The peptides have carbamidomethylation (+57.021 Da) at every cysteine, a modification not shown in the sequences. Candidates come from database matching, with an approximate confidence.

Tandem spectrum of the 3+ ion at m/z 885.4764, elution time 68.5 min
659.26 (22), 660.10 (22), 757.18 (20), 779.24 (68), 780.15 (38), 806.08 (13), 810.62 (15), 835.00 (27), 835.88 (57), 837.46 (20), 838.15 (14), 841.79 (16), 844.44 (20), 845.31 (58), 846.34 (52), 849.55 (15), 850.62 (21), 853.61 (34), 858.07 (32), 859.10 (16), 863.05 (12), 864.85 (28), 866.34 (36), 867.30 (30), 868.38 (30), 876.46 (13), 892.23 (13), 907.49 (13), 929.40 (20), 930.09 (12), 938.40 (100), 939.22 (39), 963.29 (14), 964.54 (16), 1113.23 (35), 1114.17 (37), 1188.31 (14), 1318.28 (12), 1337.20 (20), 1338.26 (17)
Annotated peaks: 779.24 y8, 659.26 y14^2+, 938.40 b19^2+, 837.46 b8-17 or b17-18^2+, 892.23 y19-18^2+ or y9, 780.15 y8 13C
Top candidate: ESLTVARPPEVSAPDAAALPVAALTAH (60%); else something unlisted (40%)

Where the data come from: The protease here was trypsin. The experiment used CID for fragmentation. The fragment scans are low resolution (about ±0.5 m/z).